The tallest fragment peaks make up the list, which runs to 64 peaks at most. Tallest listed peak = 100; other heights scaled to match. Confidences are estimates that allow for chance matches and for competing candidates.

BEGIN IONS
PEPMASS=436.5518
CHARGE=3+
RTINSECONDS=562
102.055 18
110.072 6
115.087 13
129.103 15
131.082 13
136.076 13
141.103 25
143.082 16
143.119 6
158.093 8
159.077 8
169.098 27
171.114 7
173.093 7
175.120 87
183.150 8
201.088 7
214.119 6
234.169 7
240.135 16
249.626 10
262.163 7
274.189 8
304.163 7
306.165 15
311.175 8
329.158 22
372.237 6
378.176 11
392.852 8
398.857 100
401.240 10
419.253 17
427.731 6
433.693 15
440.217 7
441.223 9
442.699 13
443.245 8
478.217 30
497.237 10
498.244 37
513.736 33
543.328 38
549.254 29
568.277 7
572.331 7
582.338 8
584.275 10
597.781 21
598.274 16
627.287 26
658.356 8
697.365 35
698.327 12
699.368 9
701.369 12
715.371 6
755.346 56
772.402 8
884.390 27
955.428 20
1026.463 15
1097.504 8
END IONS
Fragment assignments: 398.86: y12+++ | 175.12: y1 | 755.35: y7 | 498.24: y4 | 513.74: y10++ | 478.22: y9++ | 549.25: y11++ | 884.39: y8 | 169.10: internal PA | 627.29: y5 | 141.10: internal PA-CO | 597.78: y12++ | 955.43: y9 | 102.06: immonium E | 143.08: internal AA | 240.14: internal PAA | 1026.46: y10 | 433.69: y8-H2O++ | 115.09: internal AA-CO | 442.70: y8++ | 698.33: y6 | 378.18: y7++ | 497.24: internal PAAAEG | 249.63: y4++ | 441.22: y3 | 1097.50: y11 | 158.09: y1-NH3 | 183.15: a2 | 311.18: internal PAAA | 304.16: y2 | 201.09: internal AE | 440.22: internal PAAAE | 173.09: internal AE-CO | 214.12: internal AAA | 110.07: immonium H
Rank 1: IPAAAEGAEGHER, near certain, 99%
PTMs: none | Formula: C54H86N18O20 | Mass error: +5.3 ppm | Intensity explained: 69% | Bonds covered: 12 of 12 | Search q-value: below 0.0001 | Source protein: Molybdopterin molybdenumtransferase (moeA, Q726W6) | Position in protein: 384-396 | Residues whose order the peaks leave open: none

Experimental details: Organisms in this study: Nitratidesulfovibrio vulgaris str. Hildenborough and Methanococcus maripaludis S2. Sample details: material: whole cells; medium: CCMA medium, anaerobic, 37 °C; time: stationary phase. Digest: trypsin. Peptides were fragmented with HCD and the spectra were recorded on Orbitrap Exploris 480.